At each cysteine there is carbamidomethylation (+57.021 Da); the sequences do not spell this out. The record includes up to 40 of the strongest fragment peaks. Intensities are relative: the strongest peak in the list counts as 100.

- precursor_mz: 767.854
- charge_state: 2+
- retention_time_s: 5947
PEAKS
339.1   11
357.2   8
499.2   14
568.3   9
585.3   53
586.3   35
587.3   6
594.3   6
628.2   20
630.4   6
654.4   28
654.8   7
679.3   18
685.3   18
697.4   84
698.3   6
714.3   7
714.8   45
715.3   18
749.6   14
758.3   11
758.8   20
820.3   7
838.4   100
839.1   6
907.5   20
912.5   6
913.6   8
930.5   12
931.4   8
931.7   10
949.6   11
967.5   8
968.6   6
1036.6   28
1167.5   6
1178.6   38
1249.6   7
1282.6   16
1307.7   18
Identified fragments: 499.2 is y4; 628.2 is y5 +E; 838.4 is y7 +PI; 967.5 is y8 +E; 1178.6 is y10 +PN; 1249.6 is y11 +A; 357.2 is b4; 568.3 is b6 +PN; 697.4 is b7 +E; 907.5 is b9 +PI; 1036.6 is b10 +E; 1167.5 is b11 +M; 1282.6 is b12 +D; 820.3 is y7-18; 339.1 is b4-18; 679.3 is b7-18; 758.8 is prec-18^2+; 698.3 is b7 M+1; 968.6 is y8 M+1
Potential peptides:
#1 VVSAPNEPIEMDSF [0.99]
PTMs: none
Chemical formula: C67H103N15O24S
Calculated monoisotopic mass: 1533.7021 Da
Explained intensity: 56%
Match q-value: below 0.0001
Source protein: peptide-methionine (S)-S-oxide reductase (AB1Y20_016473, A0AB34IFX7)
Position in protein: 300-313
Residues whose order the peaks leave open: V1-S3, P5-N6, P8-I9, S13-F14

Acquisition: Biological source: Prymnesium parvum. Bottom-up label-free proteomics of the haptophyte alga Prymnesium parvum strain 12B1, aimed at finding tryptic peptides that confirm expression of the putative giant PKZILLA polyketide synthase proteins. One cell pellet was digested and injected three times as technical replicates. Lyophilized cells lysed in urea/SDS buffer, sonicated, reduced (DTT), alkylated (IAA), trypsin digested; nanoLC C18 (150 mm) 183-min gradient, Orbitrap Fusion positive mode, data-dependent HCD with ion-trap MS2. Sample details: strain: 12B1; material: lyophilized cell pellet; extract: tryptic peptides (urea/SDS lysate). Digestion was done with trypsin. The fragmentation method was CID, and the measurements were made on Orbitrap Fusion. The fragment scans are low resolution (about ±0.5 m/z).